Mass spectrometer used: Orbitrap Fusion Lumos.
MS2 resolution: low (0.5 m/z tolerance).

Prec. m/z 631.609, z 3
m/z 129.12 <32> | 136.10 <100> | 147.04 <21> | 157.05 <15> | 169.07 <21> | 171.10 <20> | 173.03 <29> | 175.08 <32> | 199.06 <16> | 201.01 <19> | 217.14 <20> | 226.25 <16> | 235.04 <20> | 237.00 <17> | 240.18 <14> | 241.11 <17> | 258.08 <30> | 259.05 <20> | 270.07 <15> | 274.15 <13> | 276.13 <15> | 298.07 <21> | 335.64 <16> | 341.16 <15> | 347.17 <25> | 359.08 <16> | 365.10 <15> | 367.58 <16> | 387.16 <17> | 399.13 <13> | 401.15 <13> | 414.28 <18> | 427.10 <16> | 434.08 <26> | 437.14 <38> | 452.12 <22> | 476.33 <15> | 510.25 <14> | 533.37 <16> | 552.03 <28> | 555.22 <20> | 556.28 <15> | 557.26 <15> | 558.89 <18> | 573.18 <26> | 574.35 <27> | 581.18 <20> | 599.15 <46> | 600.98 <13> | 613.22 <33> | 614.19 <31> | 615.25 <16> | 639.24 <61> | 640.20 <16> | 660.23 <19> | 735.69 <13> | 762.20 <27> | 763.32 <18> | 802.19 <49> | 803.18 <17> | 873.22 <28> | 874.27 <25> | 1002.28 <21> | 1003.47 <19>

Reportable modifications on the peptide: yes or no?
Yes, the following: oxidation on M5.

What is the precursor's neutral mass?
Neutral mass = 3 × (m/z − 1.00728) = 1891.805 Da.

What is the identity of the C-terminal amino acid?
Arginine, written R.

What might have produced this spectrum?
HVQSM(+15.99)YEEAYSDYVR (0.99)

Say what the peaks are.
* 136.10 = Y immonium
* 157.05 = y1-H2O+
* 175.08 = y1+
* 237.00 = b2+
* 274.15 = y2+
* 347.17 = b3-H2O+
* 365.10 = b3+
* 434.08 = b4-H2O+
* 437.14 = y3+
* 452.12 = b4+
* 552.03 = y4+
* 581.18 = b5-H2O+
* 599.15 = b5+
* 639.24 = y5+
* 640.20 = y5+ 13C
* 762.20 = b6+
* 802.19 = y6+
* 803.18 = y6+ 13C
* 873.22 = y7+
* 1002.28 = y8+

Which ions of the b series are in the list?
b2, b3, b4, b5 and b6.